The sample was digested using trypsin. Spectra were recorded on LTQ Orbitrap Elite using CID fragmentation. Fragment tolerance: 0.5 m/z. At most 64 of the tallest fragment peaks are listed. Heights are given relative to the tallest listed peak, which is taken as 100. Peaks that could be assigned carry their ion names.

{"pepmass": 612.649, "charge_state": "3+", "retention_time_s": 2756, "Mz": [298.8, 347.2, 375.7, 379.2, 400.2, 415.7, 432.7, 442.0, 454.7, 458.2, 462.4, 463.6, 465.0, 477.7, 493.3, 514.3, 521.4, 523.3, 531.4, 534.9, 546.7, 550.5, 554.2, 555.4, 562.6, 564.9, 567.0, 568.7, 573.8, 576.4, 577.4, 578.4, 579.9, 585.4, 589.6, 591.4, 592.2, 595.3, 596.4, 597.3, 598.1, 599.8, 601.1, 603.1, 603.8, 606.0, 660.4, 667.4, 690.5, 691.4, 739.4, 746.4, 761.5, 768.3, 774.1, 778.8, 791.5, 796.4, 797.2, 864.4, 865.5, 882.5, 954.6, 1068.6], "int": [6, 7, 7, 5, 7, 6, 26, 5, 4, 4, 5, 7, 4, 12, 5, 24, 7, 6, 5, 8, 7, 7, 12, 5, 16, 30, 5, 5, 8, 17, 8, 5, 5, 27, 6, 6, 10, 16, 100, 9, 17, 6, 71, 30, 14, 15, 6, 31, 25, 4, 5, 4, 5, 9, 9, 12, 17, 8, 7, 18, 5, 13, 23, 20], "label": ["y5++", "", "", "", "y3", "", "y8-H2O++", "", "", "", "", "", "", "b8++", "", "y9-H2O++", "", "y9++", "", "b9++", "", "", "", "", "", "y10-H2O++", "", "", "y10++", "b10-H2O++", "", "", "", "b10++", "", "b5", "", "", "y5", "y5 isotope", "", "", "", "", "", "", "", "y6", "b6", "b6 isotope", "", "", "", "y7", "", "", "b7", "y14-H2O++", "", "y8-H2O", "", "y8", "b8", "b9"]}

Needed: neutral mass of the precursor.
1834.925 Da, where the mass equals 3 times (m/z − 1.00728).

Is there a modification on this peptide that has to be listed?
No, none to report.

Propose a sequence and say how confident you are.
ILNHLVTYNTAPVHED
Confidence in the match: 99%

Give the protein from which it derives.
Vitellogenin (vtg1, Q92093), residues 313 to 328 (other genes whose proteins hold it: 42).

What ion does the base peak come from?
m/z 596.4 corresponds to y5, i.e. the last 5 residues (PVHED), charge 1+.